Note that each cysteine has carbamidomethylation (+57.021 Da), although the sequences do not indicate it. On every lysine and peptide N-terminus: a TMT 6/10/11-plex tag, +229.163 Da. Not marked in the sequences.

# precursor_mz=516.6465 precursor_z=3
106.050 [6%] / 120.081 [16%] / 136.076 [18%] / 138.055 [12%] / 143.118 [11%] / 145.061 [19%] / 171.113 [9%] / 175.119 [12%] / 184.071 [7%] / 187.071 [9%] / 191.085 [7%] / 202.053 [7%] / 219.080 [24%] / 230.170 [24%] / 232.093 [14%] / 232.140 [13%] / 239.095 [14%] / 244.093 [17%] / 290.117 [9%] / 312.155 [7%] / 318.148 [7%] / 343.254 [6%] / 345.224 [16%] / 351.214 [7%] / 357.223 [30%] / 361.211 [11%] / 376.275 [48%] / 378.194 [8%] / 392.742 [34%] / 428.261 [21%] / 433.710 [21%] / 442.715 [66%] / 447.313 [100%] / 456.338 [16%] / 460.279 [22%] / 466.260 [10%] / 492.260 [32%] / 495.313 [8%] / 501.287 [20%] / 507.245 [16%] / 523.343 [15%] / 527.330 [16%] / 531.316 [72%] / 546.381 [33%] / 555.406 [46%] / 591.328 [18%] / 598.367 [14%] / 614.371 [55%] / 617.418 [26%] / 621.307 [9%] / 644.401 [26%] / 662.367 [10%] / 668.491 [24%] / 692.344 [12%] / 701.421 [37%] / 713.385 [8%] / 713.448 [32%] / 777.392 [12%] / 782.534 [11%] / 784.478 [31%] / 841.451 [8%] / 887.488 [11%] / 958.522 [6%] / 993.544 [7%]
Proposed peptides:
#1 AAELVAM[Oxidation]AVAK [near certain, 99%]
PTMs: oxidation on M7
Formula: C63[13C]8H124N14[15N]2O19S
Precursor mass error: +1.2 ppm
Intensity explained: 28%
Protein: Disulfide reductase (DQK91_21720, A0A6P1ZBR9)
Location: 114-124
Taxon: Oceanidesulfovibrio marinus
Annotation:
106.050 [6%] (none) / 120.081 [16%] (none) / 136.076 [18%] (none) / 138.055 [12%] (none) / 143.118 [11%] (none) / 145.061 [19%] (none) / 171.113 [9%] (none) / 175.119 [12%] (none) / 184.071 [7%] (none) / 187.071 [9%] (none) / 191.085 [7%] (none) / 202.053 [7%] (none) / 219.080 [24%] (none) / 230.170 [24%] (cleaved tag) / 232.093 [14%] (none) / 232.140 [13%] (none) / 239.095 [14%] (none) / 244.093 [17%] (none) / 290.117 [9%] (internal-AM[Oxidation]A) / 312.155 [7%] (none) / 318.148 [7%] (internal-VAM[Oxidation]) / 343.254 [6%] (none) / 345.224 [16%] (none) / 351.214 [7%] (none) / 357.223 [30%] (none) / 361.211 [11%] (none) / 376.275 [48%] (y1) / 378.194 [8%] (none) / 392.742 [34%] (none) / 428.261 [21%] (none) / 433.710 [21%] (none) / 442.715 [66%] (none) / 447.313 [100%] (y2) / 456.338 [16%] (none) / 460.279 [22%] (none) / 466.260 [10%] (none) / 492.260 [32%] (none) / 495.313 [8%] (precursor-CH4SO^3) / 501.287 [20%] (b3) / 507.245 [16%] (none) / 523.343 [15%] (none) / 527.330 [16%] (none) / 531.316 [72%] (none) / 546.381 [33%] (y3) / 555.406 [46%] (none) / 591.328 [18%] (none) / 598.367 [14%] (none) / 614.371 [55%] (b4) / 617.418 [26%] (y4) / 621.307 [9%] (none) / 644.401 [26%] (none) / 662.367 [10%] (none) / 668.491 [24%] (none) / 692.344 [12%] (none) / 701.421 [37%] (none) / 713.385 [8%] (none) / 713.448 [32%] (none) / 777.392 [12%] (none) / 782.534 [11%] (none) / 784.478 [31%] (b6) / 841.451 [8%] (none) / 887.488 [11%] (none) / 958.522 [6%] (none) / 993.544 [7%] (none)

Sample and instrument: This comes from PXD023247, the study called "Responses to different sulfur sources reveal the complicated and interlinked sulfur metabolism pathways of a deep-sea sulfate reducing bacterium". The biological source of the sample is Oceanidesulfovibrio marinus. The protein sample was treated with trypsin for digestion. Which instrument and fragmentation? Q Exactive Plus and HCD.